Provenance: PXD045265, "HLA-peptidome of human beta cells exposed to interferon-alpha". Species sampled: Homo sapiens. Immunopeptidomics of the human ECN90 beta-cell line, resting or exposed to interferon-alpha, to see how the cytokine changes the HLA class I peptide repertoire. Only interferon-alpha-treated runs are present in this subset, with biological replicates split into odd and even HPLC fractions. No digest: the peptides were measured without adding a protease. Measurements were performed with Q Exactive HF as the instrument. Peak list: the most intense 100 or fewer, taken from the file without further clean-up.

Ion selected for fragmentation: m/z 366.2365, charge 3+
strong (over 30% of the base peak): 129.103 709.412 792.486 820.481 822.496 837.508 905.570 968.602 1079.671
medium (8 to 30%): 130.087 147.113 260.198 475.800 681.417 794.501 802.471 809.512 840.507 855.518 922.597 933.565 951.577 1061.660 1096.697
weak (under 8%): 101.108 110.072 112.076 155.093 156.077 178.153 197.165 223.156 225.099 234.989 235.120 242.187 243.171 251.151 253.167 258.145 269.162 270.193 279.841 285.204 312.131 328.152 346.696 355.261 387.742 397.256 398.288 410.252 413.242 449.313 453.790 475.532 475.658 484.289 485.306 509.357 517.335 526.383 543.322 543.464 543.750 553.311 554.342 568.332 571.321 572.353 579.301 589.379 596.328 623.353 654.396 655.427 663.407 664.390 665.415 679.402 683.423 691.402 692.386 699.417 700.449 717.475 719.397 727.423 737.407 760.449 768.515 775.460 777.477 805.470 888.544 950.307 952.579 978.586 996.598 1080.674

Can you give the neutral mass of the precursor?
That works out to 1095.688 Da: (m/z − 1.00728) × 3.

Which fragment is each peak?
147.11 → y1
260.20 → y2
397.26 → y3
484.29 → y4
571.32 → y5
699.42 → y6
855.52 → y7
968.60 → y8
242.19 → b2
398.29 → b3
526.38 → b4
700.45 → b6
837.51 → b7
475.80 → b8^2
129.10 → y1-18
130.09 → y1-17
243.17 → y2-17
553.31 → y5-18
951.58 → y8-17
509.36 → b4-17
683.42 → b6-17
820.48 → b7-17
410.25 → b7-18^2
933.57 → b8-17
101.11 → a1
809.51 → a7
1096.70 → prec
223.16 → int HL-28
225.10 → int SH
251.15 → int HL
270.19 → int LR
285.20 → int RK
312.13 → int SSH
110.07 → immonium H
952.58 → y8-17+i

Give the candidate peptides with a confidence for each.
KLRKSSHLK [confident, 99%]

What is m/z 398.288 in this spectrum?
mz=398.288; ion=b3; description=the first 3 residues (KLR), charge 1+

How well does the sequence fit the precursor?
Against the calculated m/z of 366.2365, the error is 0.0 ppm.

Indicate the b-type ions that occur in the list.
b2, b3, b4, b6, b7 and b8.